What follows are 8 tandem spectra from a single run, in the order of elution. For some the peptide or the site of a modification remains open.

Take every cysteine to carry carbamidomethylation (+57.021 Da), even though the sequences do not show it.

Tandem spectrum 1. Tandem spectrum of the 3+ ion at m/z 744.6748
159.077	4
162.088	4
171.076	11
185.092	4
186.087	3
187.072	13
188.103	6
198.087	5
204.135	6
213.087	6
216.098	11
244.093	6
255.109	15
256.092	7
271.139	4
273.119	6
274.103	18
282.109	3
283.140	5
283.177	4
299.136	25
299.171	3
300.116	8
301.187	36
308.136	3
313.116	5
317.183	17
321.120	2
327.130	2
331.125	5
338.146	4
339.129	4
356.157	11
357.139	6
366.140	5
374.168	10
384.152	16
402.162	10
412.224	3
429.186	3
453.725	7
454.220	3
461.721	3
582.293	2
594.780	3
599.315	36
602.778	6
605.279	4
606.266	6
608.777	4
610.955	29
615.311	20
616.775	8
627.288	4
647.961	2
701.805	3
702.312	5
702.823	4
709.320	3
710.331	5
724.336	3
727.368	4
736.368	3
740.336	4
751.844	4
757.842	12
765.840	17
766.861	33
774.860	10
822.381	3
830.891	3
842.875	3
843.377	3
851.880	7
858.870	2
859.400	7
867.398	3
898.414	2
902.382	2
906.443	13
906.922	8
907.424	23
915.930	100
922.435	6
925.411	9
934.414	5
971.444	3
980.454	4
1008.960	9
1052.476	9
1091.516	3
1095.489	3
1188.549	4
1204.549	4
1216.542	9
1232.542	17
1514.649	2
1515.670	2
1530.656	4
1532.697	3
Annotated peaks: 204.135 -> y2 +GK, 301.187 -> y3 +P, 599.315 -> y6 +P[+15.9949]GQ, 736.368 -> y7 +H, 906.443 -> y9 +P[+15.9949]G, 453.725 -> y9++, 1091.516 -> y11 +GQ, 710.331 -> y14++ +GRD, 766.861 -> y15++ +P[+15.9949], 830.891 -> y16++ +Q, 859.400 -> y17++ +G, 915.930 -> y18++ +P[+15.9949], 980.454 -> y19++ +E, 1008.960 -> y20++ +G, 1052.476 -> y21++ +S, 216.098 -> b3 +GAS, 273.119 -> b4 +G, 402.162 -> b5 +E, 902.382 -> b19++, 283.177 -> y3-H2O, 412.224 -> y4-NH3, 582.293 -> y6-NH3, 1188.549 -> y12-H2O, 594.780 -> y12-H2O++, 822.381 -> y16-NH3++, 906.922 -> y18-H2O++, 907.424 -> y18-NH3++, 971.444 -> y19-H2O++, 198.087 -> b3-H2O, 255.109 -> b4-H2O, 384.152 -> b5-H2O, 188.103 -> a3, 374.168 -> a5, 159.077 -> AS internal, 171.076 -> P[+15.9949]G internal, 186.087 -> GQ internal, 187.072 -> GE internal, 256.092 -> SGE-H2O internal, 274.103 -> SGE internal, 283.140 -> GQP internal, 299.136 -> P[+15.9949]GQ internal, 308.136 -> P[+15.9949]GH internal, 356.157 -> GQP[+15.9949]G internal, 357.139 -> GEP[+15.9949]G internal, 606.266 -> P[+15.9949]GHP[+15.9949]GQ internal, 627.288 -> P[+15.9949]GRDGQ internal
Match: GASGEP[+15.9949]GQP[+15.9949]GRDGQP[+15.9949]GHP[+15.9949]GQPGK
How sure: moderate

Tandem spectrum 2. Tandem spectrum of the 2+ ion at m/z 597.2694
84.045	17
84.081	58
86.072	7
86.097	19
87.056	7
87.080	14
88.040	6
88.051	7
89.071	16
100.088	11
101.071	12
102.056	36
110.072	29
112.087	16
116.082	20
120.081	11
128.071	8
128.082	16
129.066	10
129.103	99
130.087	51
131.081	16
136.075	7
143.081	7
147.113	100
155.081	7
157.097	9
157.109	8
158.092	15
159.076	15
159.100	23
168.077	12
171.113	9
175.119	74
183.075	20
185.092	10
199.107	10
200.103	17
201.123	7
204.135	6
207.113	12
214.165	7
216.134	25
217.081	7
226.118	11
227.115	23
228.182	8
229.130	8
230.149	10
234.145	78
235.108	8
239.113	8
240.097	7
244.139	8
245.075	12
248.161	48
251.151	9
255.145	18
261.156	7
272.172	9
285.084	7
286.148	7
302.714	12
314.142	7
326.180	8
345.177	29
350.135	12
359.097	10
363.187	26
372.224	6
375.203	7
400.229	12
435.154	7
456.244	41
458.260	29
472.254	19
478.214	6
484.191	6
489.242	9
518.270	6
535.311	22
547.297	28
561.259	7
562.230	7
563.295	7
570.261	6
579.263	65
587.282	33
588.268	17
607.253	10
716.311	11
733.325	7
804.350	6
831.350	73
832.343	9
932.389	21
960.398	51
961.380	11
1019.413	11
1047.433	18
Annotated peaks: 147.113 -> y1 +K, 234.145 -> y2 +S, 363.187 -> y3 +E, 478.214 -> y4 +D, 607.253 -> y5 +E, 244.139 -> b2 +SR, 472.254 -> b4 +ID, 587.282 -> b5 +D, 716.311 -> b6 +E, 831.350 -> b7 +D, 960.398 -> b8 +E, 1047.433 -> b9 +S, 129.103 -> y1-H2O, 130.087 -> y1-NH3, 216.134 -> y2-H2O, 345.177 -> y3-H2O, 932.389 -> y8-H2O, 227.115 -> b2-NH3, 570.261 -> b5-NH3, 588.268 -> precursor-H2O++, 84.045 -> Imm-E-H2O, 84.081 -> Imm-K-NH3, 86.097 -> Imm-L/I, 88.040 -> Imm-D, 102.056 -> Imm-E, 112.087 -> Imm-R-NH3
Match: SRIDDEDESK
How sure: very high

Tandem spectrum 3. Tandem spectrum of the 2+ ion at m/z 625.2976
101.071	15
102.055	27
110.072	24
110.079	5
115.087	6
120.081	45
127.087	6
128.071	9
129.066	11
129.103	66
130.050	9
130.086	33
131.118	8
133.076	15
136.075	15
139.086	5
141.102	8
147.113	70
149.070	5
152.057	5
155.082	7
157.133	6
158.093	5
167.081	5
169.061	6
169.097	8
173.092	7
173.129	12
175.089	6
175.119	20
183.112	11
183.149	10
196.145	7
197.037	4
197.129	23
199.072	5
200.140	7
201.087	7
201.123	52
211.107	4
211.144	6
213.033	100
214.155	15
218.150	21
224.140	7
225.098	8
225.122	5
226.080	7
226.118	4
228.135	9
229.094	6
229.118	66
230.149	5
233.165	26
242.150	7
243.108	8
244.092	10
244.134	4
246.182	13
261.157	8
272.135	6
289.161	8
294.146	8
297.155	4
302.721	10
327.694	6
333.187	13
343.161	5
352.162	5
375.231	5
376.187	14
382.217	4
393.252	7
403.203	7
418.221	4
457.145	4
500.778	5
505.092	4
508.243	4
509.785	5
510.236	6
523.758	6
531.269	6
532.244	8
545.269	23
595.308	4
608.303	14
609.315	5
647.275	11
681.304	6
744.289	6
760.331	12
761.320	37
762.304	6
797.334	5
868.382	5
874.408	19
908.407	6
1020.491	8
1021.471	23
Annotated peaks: 175.119 -> y1 +R, 289.161 -> y2 +N, 403.203 -> y3 +N, 532.244 -> y4 +Q[+0.9840], 647.275 -> y5 +D, 761.320 -> y6 +N, 874.408 -> y7 +I, 1021.471 -> y8 +F, 229.118 -> b2 +VE, 376.187 -> b3 +F, 158.093 -> y1-NH3, 272.135 -> y2-NH3, 744.289 -> y6-NH3, 211.107 -> b2-H2O, 201.123 -> a2, 343.161 -> IND internal, 102.055 -> Imm-E, 120.081 -> Imm-F
Match: VEFINDQ[+0.9840]NNR
How sure: moderate
Other possibilities: VEFINDQN[+0.9840]NR (very low)

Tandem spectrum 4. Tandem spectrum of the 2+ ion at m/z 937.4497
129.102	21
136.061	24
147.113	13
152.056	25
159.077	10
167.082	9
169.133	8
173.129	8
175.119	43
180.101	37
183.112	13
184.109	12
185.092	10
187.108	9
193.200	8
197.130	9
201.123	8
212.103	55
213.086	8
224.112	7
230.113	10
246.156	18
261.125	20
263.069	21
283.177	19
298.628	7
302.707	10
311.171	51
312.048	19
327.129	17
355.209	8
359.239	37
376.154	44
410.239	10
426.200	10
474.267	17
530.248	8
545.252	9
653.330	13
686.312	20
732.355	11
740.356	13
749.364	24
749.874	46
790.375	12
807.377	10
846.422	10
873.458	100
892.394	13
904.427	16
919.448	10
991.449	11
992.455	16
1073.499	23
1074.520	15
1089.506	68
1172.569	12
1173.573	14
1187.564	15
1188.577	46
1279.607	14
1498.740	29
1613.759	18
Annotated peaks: 175.119 -> y1 +R, 246.156 -> y2 +A, 359.239 -> y3 +I, 474.267 -> y4 +D, 790.375 -> y6 +H[+15.9949]Y, 904.427 -> y7 +N, 1089.506 -> y9 +GQ, 545.252 -> y9++, 1188.577 -> y10 +V, 1498.740 -> y13 +PNV, 749.874 -> y13++, 1613.759 -> y14 +D, 807.377 -> y14++, 261.125 -> b2 +IM[+15.9949], 376.154 -> b3 +D, 686.312 -> b6 +PNV, 197.130 -> b2-CH4SO, 311.171 -> PNV internal, 327.129 -> DPN internal, 410.239 -> PNVV internal, 426.200 -> DPNV internal
Match: IM[+15.9949]DPNVVGQNH[+15.9949]YDIAR
How sure: low

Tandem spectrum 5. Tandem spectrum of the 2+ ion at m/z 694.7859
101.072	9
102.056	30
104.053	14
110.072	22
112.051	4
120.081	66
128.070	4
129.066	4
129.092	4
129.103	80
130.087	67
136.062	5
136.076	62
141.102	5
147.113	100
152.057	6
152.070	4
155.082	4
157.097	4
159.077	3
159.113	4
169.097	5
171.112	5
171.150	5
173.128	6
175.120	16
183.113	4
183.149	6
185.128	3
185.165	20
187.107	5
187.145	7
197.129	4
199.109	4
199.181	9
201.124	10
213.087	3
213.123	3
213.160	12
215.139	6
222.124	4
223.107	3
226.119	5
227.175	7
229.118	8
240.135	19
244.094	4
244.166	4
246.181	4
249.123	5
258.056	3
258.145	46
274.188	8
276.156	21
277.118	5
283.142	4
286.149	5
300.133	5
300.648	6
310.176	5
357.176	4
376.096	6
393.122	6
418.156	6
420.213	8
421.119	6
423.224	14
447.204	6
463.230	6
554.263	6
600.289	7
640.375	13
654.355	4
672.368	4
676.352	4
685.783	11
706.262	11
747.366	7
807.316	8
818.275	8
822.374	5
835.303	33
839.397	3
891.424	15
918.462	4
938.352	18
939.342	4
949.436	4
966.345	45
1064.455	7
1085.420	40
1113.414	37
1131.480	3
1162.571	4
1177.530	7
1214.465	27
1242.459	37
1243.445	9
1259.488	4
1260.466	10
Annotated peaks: 147.113 -> y1 +K, 276.156 -> y2 +E, 423.224 -> y3 +F, 554.263 -> y4 +M, 420.213 -> y6++ +RE, 258.056 -> b2 +CN[-17.0265], 421.119 -> b3 +Y, 706.262 -> b5 +ER, 835.303 -> b6 +E, 418.156 -> b6++, 966.345 -> b7 +M, 1113.414 -> b8 +F, 1242.459 -> b9 +E, 129.103 -> y1-H2O, 130.087 -> y1-NH3, 258.145 -> y2-H2O, 818.275 -> b6-NH3, 393.122 -> a3, 938.352 -> a7, 1085.420 -> a8, 1214.465 -> a9, 685.783 -> precursor-H2O++, 249.123 -> FE-CO internal, 277.118 -> FE internal, 286.149 -> ER internal, 102.056 -> Imm-E, 104.053 -> Imm-M, 120.081 -> Imm-F, 136.076 -> Imm-Y
Match: CN[-17.0265]YEREMFEK
How sure: moderate

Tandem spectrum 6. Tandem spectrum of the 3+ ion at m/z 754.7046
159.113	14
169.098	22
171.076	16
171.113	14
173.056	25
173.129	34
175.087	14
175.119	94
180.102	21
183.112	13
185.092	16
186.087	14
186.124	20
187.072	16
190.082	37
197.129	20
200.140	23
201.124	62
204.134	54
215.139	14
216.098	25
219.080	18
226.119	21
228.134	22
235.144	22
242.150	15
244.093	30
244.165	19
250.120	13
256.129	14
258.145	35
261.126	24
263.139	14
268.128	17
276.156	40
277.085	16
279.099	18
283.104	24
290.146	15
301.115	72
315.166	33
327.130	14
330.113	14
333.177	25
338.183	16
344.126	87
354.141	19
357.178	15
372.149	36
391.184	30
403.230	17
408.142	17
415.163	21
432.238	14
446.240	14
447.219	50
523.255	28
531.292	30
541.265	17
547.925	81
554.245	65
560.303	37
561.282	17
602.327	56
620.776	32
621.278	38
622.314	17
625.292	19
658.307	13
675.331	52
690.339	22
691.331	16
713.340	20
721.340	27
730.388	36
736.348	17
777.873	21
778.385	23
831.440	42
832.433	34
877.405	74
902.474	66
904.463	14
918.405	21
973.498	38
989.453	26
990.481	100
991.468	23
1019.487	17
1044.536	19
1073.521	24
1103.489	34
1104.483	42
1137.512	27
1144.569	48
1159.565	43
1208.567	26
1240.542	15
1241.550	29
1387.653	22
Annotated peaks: 175.119 -> y1 +R, 290.146 -> y2 +D, 403.230 -> y3 +L, 531.292 -> y4 +Q, 602.327 -> y5 +A, 730.388 -> y6 +Q, 831.440 -> y7 +T, 902.474 -> y8 +A, 973.498 -> y9 +A, 1044.536 -> y10 +A, 1159.565 -> y11 +D, 1387.653 -> y13 +PM, 357.178 -> y6-NH3++, 169.098 -> b2-H2O, 256.129 -> b3-H2O, 541.265 -> b6-H2O, 159.113 -> a2
Match: VSSPSTVSQPMDAAATQAQLDR at M+2
How sure: very high

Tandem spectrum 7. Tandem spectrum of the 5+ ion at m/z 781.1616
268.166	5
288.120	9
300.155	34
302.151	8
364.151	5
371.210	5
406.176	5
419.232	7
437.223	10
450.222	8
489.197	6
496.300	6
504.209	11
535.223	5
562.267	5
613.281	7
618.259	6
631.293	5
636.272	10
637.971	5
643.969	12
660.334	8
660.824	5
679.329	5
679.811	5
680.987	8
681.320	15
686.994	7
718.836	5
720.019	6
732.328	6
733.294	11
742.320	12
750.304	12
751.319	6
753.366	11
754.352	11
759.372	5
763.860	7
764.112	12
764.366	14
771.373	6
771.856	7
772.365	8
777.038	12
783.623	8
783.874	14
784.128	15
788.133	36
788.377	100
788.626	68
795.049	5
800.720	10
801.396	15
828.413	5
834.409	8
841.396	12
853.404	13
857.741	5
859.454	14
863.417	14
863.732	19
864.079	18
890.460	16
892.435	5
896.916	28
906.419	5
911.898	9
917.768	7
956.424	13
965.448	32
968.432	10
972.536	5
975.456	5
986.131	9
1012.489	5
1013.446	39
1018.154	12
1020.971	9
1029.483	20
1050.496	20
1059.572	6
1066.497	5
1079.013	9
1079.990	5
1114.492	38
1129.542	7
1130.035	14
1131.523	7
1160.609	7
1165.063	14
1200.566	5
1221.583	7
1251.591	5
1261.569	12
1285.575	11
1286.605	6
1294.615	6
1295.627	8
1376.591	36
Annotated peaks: 496.300 -> y4, 890.460 -> y7 +QHE, 660.334 -> y11++, 753.366 -> y13++ +AD, 853.404 -> y15++ +AE, 896.916 -> y16++ +S, 965.448 -> y17++ +H, 643.969 -> y17+++, 1029.483 -> y18++ +Q, 1079.013 -> y19++ +V, 1129.542 -> y20++ +T, 1165.063 -> y21++ +A, 777.038 -> y21+++, 1200.566 -> y22++ +A, 800.720 -> y22+++, 834.409 -> y23+++ +T, 1294.615 -> y24++ +S, 863.417 -> y24+++, 917.768 -> y25+++ +Y, 1018.154 -> y28+++ +PGF, 1050.496 -> y29+++ +P, 288.120 -> b3 +TAD, 489.197 -> b5 +SN, 636.272 -> b6 +F, 437.223 -> y7-NH3++, 1020.971 -> y18-NH3++, 618.259 -> b6-H2O, 302.151 -> PGF internal, 562.267 -> PPGFY internal, 1130.035 -> y20++ 13C
Match: TADSNFN[+0.9840]PPGFYSTAATVQHSAEADRSADQHEHLAR at M+2
How sure: low
Other possibilities: TADSNFNPPGFYSTAATVQHSAEADRSADQHEHLAR at M+3 (very low); TADSN[+0.9840]FNPPGFYSTAATVQHSAEADRSADQHEHLAR at M+2 (very low)

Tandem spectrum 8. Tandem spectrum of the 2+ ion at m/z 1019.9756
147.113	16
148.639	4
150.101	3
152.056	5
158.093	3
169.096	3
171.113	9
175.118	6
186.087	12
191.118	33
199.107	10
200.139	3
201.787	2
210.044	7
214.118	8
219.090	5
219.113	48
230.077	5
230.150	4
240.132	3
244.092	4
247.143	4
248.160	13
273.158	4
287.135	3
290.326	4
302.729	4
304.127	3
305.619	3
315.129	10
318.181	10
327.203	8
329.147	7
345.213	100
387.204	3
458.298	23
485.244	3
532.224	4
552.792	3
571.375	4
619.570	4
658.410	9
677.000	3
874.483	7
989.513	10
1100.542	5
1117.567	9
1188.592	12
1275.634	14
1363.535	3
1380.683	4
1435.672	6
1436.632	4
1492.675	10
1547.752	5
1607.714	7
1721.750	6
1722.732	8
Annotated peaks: 147.113 -> y1 +K, 248.160 -> y2 +T, 345.213 -> y3 +P, 458.298 -> y4 +L, 571.375 -> y5 +L, 658.410 -> y6 +S, 874.483 -> y8 +SE, 989.513 -> y9 +D, 1117.567 -> y10 +Q, 1188.592 -> y11 +A, 1275.634 -> y12 +S, 1435.672 -> y13 +C, 1492.675 -> y14 +G, 1607.714 -> y15 +D, 1721.750 -> y16 +N, 219.113 -> b2 +AF, 318.181 -> b3 +V, 230.150 -> y2-H2O, 327.203 -> y3-H2O, 1100.542 -> y10-NH3, 1363.535 -> b13-H2O, 191.118 -> a2, 171.113 -> PT-CO internal, 199.107 -> PT internal, 214.118 -> VN internal, 230.077 -> ND internal, 244.092 -> QD internal, 247.143 -> FV internal, 287.135 -> SAQ internal, 315.129 -> AQD internal, 329.147 -> VND internal
Match: AFVNDGCSAQDSESLLPTK
How sure: very high

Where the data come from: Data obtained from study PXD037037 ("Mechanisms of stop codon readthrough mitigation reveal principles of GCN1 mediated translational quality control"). Species in the dataset: Caenorhabditis elegans and Homo sapiens. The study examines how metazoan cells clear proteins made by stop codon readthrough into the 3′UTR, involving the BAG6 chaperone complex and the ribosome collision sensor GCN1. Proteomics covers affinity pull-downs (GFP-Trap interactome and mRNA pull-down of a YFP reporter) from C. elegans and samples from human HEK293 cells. Proteolysis: trypsin. Measured on Q Exactive HF (HCD).